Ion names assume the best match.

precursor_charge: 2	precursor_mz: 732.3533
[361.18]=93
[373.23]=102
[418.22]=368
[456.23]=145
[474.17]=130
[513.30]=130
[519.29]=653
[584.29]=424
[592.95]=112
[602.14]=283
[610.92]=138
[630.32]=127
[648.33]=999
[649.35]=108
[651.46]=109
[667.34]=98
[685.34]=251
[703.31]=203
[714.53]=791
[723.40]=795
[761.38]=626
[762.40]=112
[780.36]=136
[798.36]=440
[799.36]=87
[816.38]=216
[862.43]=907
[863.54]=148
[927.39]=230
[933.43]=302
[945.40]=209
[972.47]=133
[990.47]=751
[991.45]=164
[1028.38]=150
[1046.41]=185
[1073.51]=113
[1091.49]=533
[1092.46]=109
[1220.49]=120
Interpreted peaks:
361.18 y3
418.22 y4
519.29 y5
648.33 y6
761.38 y7
862.43 y8
933.43 y9
990.47 y10
1091.49 y11
1220.49 y12
610.92 y12^2+
373.23 b4
474.17 b5
703.31 b8
816.38 b9
945.40 b10
1046.41 b11
630.32 y6-18
972.47 y10-18
1073.51 y11-18
651.46 y13-18^2+
456.23 b5-18
513.30 b6-18
584.29 b7-18
685.34 b8-18
798.36 b9-18
927.39 b10-18
1028.38 b11-18
723.40 precursor-18^2+
649.35 y6 iso1
762.40 y7 iso1
799.36 b9-18 iso1
863.54 y8 iso1
991.45 y10 iso1
1092.46 y11 iso1
Call: SGVETGATLETGGER, 99%
Monoisotopic mass: 1462.6900 Da; Mass error: +1.4 ppm; Matched intensity: 88%; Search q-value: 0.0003; Neutral mass: 1462.692 Da; Residues the ladder does not order: S1-V3, G13-R15

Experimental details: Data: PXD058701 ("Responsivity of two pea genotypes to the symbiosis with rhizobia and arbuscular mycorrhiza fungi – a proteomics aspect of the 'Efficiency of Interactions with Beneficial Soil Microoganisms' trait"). The sample analysed here came from Lathyrus oleraceus. Experimental condition: strain: k-3358 (low responsive); material: root; treatment: non-inoculated control; time: 4 weeks growth; medium: non-sterile soil. Peptides were generated by digestion with trypsin. MS/MS on LTQ Orbitrap, fragmentation by CID. Fragment m/z values are accurate only to about 0.5.